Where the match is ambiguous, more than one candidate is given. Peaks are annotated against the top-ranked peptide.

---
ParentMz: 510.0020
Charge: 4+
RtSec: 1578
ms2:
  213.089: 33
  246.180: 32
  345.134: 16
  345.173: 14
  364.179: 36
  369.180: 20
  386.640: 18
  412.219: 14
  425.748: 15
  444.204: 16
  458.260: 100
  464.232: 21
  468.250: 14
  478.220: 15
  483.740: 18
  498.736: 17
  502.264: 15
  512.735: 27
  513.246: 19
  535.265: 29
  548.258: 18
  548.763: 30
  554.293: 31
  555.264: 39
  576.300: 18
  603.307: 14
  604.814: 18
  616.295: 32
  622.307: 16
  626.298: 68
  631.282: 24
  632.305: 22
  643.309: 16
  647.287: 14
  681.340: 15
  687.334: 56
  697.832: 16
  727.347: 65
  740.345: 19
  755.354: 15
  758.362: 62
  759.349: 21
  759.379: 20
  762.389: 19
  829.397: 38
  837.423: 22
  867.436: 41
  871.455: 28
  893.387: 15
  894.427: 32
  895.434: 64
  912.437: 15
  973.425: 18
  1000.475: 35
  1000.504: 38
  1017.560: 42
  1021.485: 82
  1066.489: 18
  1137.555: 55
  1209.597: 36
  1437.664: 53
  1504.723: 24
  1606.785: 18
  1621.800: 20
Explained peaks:
mz,ion
458.260,y4
758.362,b8
687.334,y6
1137.555,y10
829.397,b9
1000.504,y9
246.180,y2
871.455,y8
1504.723,y14-H2O
632.305,y18+++
1621.800,y15
740.345,b8-H2O
697.832,y13++
912.437,y17++
Best match: AAASDVKDAAHEIANDPDVK, probability 0.99
Mods: none
Molecular formula: C85H137N25O33
Error: -1.1 ppm
Intensity explained: 28%
Backbone bonds with an ion: 12 of 19
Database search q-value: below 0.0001
Protein: Conserved cell surface protein (CCNA_00282, A0A0H3C471)
Position in protein: 36-55
Protein's organism: Caulobacter vibrioides

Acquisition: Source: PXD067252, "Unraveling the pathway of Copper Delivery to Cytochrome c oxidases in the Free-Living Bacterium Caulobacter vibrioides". The origin of the sample is Caulobacter vibrioides NA1000. The protease used was trypsin. Tandem mass spectra were obtained on timsTOF Pro.